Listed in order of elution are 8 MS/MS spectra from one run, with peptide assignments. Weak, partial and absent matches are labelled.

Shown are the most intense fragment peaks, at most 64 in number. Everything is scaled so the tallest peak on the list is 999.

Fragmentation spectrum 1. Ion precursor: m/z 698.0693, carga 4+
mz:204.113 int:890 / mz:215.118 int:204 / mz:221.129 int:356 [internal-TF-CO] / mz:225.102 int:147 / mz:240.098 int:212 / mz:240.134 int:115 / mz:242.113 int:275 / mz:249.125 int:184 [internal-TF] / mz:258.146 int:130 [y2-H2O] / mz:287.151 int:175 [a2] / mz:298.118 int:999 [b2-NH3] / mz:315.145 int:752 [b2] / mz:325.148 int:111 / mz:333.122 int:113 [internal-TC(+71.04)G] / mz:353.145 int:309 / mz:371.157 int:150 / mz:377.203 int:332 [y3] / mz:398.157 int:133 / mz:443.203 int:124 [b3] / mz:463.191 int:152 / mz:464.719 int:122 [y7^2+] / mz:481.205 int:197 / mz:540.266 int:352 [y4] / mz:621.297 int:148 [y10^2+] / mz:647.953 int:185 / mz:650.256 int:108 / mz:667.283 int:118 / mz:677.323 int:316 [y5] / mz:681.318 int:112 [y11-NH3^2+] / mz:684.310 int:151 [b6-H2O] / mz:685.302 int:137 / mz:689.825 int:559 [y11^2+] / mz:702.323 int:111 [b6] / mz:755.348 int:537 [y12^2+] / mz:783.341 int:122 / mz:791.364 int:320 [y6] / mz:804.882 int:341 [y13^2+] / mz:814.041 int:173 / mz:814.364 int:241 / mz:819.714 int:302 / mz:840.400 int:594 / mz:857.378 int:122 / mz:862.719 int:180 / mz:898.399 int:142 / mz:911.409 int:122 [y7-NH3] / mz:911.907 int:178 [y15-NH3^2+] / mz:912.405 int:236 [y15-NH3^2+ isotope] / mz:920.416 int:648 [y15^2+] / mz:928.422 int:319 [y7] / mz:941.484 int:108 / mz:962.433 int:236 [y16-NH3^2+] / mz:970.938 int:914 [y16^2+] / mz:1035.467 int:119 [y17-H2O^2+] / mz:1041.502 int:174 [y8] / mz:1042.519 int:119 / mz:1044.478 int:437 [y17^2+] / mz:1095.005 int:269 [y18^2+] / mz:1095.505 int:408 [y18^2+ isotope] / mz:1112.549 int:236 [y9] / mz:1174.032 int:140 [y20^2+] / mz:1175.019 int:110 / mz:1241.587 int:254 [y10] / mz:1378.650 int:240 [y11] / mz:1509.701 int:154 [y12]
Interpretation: WQQGTTFTC(+71.04)GVMHEALHNHYTQ(+0.98)K
ID confidence: 95%
Molecular formula: C122H177N35O37S2
Precursor mass error: -0.2 ppm
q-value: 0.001
Observed mass: 2788.248 Da
Order taken from the database: W1-Q2, G4-T5, C9-G10, T21-K23

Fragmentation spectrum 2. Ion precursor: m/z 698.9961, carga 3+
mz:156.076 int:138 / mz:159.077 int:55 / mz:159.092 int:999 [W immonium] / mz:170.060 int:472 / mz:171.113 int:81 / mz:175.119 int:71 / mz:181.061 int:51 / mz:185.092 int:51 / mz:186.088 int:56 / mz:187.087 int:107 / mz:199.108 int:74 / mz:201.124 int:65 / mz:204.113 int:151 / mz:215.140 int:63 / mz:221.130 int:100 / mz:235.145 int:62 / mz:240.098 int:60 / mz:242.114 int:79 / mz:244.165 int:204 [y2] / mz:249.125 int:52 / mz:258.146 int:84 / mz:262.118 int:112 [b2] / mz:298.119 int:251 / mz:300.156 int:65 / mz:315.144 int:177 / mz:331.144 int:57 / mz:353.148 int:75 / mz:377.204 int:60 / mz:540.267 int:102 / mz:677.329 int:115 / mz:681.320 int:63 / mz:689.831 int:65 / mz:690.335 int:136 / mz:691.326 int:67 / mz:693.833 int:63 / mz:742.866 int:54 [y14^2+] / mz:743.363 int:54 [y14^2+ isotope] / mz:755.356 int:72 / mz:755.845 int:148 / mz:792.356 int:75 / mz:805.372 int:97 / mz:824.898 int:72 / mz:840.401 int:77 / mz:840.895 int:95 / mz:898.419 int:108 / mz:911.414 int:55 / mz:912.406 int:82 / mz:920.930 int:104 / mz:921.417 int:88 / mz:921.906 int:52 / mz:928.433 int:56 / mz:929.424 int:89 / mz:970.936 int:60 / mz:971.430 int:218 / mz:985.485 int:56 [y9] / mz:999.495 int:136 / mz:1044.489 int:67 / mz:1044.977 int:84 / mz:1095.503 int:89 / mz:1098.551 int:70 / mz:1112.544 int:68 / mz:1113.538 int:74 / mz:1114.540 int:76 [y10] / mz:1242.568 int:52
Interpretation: FNWYVDGVETHTATTEPK
ID confidence: 60%
Runners-up: another sequence or form (confidence 40%)
Observed mass: 2093.966 Da

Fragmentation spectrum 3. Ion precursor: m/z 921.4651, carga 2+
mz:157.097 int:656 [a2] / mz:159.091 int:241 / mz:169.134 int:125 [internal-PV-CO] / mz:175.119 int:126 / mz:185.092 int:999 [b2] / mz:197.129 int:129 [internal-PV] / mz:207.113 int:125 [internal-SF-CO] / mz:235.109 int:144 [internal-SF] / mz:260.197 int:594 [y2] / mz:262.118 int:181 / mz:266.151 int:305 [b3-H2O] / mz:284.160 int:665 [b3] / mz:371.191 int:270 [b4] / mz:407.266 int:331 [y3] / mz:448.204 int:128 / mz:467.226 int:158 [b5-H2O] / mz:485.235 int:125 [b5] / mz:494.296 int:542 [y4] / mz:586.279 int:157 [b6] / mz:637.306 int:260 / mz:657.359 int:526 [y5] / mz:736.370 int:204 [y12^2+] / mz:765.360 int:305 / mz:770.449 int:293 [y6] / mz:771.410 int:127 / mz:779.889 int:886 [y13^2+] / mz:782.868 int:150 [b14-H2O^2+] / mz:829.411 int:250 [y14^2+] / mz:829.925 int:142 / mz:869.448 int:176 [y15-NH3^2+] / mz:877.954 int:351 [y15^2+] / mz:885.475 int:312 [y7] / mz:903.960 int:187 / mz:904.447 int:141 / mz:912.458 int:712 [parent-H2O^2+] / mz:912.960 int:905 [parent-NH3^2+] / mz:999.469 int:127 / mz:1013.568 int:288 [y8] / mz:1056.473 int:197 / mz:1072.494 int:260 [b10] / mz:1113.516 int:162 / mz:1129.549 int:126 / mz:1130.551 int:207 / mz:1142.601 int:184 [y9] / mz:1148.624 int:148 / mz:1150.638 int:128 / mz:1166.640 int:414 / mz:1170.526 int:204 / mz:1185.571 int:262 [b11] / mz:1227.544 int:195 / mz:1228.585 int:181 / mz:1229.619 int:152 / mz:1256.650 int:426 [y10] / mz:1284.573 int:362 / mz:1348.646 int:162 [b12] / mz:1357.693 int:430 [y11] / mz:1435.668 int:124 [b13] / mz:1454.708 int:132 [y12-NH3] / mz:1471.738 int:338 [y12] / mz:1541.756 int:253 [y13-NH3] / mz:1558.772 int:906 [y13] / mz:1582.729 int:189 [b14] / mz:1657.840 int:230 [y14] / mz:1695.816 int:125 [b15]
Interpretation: SPVSNTNEKDIYSFLK
ID confidence: 99%
Molecular formula: C82H128N20O28
Precursor mass error: -2.7 ppm
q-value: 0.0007
Observed mass: 1840.916 Da
Termini: one end was not made by the enzyme
Order taken from the database: none

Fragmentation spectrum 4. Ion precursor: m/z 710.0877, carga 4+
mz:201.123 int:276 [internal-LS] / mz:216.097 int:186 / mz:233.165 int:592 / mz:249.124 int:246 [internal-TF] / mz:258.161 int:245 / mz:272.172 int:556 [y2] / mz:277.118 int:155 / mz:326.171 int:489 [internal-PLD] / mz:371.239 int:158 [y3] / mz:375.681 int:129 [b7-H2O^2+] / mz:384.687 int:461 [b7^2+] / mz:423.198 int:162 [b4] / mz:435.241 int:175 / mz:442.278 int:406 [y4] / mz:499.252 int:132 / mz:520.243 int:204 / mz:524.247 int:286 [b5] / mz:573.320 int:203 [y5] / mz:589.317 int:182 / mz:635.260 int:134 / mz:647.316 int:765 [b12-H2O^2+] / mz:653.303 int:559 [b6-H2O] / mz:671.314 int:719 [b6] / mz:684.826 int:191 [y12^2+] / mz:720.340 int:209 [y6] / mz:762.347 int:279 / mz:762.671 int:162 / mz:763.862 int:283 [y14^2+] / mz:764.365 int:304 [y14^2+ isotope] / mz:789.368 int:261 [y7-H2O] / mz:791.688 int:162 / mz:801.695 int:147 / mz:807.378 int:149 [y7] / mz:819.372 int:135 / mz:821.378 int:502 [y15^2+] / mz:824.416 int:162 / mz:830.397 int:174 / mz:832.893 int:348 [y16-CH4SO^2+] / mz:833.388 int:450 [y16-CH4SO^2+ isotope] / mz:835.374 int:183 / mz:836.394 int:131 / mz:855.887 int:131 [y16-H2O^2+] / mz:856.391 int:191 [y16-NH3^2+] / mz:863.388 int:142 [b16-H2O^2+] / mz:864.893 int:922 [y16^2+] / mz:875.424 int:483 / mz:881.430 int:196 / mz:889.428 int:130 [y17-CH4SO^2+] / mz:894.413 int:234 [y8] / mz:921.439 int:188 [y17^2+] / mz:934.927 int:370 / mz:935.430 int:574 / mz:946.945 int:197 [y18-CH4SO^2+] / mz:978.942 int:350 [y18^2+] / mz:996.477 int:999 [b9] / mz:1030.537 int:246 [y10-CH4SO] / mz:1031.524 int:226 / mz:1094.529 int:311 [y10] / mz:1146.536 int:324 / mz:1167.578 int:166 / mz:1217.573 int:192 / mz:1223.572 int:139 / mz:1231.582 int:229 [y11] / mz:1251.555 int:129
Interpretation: GDIHTFPLDLSN(+0.98)SAHHSLSSM(+15.99)MAVPR
ID confidence: 60%
Runners-up: GDIHTFPLDLSN(+0.98)SAHHSLSSMM(+15.99)AVPR (confidence 35%)
The peaks do not settle the modification site.
Observed mass: 2836.322 Da

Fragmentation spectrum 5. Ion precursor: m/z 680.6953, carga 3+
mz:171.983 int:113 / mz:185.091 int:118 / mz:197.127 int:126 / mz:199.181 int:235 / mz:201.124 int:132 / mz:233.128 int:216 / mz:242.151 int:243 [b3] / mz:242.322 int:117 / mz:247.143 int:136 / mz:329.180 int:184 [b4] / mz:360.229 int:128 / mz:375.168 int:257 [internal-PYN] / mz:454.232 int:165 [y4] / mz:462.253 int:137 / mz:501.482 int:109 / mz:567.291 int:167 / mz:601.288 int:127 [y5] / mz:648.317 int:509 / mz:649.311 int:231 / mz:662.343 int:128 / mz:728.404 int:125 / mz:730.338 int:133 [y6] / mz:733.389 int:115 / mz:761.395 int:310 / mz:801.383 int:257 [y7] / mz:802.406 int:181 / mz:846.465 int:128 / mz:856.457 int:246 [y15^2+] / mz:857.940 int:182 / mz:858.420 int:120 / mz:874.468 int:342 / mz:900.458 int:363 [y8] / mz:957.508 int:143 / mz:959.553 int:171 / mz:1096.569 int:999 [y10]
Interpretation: AGLSPYNLKPVVAEFYGSK
ID confidence: 90%
Molecular formula: C96H146N22O27
Precursor mass error: -4.3 ppm
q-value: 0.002
Observed mass: 2039.064 Da
Termini: one end was not made by the enzyme
Order taken from the database: A1-L3, P5-K9, P10-V11, Y16-K19

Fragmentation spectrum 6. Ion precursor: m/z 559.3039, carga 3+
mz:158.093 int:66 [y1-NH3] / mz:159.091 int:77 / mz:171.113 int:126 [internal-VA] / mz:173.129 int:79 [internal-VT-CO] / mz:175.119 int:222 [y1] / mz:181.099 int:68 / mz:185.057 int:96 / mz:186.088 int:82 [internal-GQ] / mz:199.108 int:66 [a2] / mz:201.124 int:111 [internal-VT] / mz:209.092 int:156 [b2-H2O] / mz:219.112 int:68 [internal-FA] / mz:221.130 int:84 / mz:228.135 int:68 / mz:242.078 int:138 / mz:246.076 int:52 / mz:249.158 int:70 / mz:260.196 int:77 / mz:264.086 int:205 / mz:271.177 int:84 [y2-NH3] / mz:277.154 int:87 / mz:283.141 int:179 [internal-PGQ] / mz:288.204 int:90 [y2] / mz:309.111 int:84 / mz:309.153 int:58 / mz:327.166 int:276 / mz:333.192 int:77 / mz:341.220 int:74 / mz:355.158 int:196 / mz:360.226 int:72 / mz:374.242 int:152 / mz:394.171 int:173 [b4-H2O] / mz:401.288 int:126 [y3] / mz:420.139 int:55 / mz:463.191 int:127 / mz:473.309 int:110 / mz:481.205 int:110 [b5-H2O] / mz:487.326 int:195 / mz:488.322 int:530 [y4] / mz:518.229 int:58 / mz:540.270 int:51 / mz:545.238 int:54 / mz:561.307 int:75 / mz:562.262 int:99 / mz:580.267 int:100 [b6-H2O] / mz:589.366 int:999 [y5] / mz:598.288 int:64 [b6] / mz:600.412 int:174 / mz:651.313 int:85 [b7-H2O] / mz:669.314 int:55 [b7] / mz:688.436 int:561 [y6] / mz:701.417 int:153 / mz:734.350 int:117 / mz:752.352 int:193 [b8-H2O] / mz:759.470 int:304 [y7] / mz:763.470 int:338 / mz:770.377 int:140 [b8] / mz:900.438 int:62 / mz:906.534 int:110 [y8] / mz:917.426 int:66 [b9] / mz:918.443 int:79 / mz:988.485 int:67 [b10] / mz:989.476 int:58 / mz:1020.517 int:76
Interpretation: EPGQSVATFAVTSLLR
ID confidence: 75%
Runners-up: another sequence or form (confidence 25%)
Observed mass: 1674.890 Da

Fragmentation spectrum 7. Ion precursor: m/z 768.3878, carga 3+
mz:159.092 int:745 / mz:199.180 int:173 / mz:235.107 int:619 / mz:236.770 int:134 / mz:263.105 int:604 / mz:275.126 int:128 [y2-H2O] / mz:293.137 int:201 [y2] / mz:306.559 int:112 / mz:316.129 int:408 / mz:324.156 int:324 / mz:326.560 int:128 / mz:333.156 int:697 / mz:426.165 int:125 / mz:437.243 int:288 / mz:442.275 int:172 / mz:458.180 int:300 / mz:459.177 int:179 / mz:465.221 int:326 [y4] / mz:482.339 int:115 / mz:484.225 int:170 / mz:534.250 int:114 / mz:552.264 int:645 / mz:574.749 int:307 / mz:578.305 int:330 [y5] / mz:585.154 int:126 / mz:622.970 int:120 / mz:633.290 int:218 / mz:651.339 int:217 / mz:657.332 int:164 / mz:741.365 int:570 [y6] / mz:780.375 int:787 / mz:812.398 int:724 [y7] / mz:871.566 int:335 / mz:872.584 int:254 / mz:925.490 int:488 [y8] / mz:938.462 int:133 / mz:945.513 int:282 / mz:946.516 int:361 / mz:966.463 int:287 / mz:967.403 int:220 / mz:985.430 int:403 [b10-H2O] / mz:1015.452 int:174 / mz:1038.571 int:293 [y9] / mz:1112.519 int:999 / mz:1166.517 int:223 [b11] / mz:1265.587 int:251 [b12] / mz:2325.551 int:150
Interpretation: APSAEVEMTSYVLLAYLTAHH
ID confidence: 90%
Molecular formula: C104H159N25O32S
Precursor mass error: +4.9 ppm
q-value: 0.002
Observed mass: 2302.142 Da
Termini: one end was not made by the enzyme
Order taken from the database: A1-Y11, T18-A19

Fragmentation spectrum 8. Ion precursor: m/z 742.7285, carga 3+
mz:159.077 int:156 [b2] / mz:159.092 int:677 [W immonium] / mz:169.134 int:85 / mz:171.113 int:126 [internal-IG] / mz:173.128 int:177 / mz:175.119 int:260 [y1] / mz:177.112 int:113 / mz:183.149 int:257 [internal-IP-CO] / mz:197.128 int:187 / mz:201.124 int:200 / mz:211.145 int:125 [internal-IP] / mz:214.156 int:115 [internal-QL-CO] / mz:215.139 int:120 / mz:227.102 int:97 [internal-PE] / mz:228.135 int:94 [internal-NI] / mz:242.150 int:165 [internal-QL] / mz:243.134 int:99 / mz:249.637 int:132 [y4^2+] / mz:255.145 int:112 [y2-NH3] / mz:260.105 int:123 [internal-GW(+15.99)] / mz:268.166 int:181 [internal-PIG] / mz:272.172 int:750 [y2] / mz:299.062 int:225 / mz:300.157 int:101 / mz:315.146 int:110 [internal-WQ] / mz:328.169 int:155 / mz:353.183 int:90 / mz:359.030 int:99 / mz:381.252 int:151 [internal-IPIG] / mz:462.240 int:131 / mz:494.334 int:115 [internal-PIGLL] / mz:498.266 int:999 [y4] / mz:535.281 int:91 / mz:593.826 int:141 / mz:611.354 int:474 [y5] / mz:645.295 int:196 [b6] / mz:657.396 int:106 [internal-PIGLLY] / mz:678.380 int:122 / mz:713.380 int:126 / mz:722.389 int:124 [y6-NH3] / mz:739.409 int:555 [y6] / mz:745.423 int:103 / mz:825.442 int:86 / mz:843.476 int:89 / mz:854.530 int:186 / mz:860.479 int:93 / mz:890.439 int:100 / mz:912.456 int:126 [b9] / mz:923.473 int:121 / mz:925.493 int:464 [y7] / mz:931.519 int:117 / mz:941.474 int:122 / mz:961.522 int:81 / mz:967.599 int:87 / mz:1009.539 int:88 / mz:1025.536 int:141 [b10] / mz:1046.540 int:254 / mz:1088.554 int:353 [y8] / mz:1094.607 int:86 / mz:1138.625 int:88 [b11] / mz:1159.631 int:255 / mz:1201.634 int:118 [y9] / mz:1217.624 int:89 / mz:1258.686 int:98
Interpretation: SAGW(+15.99)NIPIGLLYWQLPEPR
ID confidence: 70%
Runners-up: another sequence or form (confidence 30%)
Observed mass: 2225.164 Da

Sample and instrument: Protease used: trypsin. Instrument used: Orbitrap Exploris 240. Fragmentation used: HCD.